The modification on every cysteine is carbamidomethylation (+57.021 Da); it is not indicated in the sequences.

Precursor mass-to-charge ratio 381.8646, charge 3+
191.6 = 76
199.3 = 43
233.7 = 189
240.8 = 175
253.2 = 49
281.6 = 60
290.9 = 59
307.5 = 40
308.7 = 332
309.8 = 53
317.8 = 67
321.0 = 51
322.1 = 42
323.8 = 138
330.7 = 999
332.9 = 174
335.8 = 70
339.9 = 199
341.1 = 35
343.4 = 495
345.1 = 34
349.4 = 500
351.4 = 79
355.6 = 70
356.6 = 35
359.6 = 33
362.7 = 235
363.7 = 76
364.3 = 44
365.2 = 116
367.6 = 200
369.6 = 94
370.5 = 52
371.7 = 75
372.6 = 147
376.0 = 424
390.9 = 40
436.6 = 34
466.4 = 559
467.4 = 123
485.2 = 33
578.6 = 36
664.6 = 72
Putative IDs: {"RRS[Phospho]PTPPPR": "90%", "RRSPT[Phospho]PPPR": "5%"}
The fragments leave the site open.
PTMs: phosphorylation on S3; Elemental formula: C45H79N18O15P; Theoretical neutral mass: 1142.5710 Da; Intensity explained: 39%; Source protein: Serine/arginine repetitive matrix protein 1 (Srrm1, Q52KI8); Location: 589-597; Taxon: Mus musculus; Measured neutral mass: 1142.572 Da; Residues the ladder does not order: R1-S3, P4-T5, P7-R9
Annotation (first sequence): 466.4 is y4; 349.4 is precursor-H3PO4+++; 376.0 is precursor-H2O+++; 367.6 is y7-H3PO4++; 233.7 is y4++; 332.9 is y6++; 467.4 is y4 isotope; 369.6 is y3; 351.4 is y3-H2O; 664.6 is y6; 290.9 is b5-H3PO4++; 436.6 is b8-H3PO4++

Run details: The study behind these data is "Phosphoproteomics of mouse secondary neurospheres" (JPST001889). Taxon: Mus musculus. Proteins extracted from secondary neurospheres, digested, phosphopeptides enriched by HAMMOC (hydroxy acid-modified metal oxide chromatography), label-free nanoLC-MS/MS on LTQ Orbitrap, Mascot search, phosphopeptide peak areas clustered. Sample conditions: material: secondary neurospheres (neural stem cells). Proteins were digested with trypsin. The measurements were made on LTQ Orbitrap. Fragment m/z values are accurate only to about 0.5.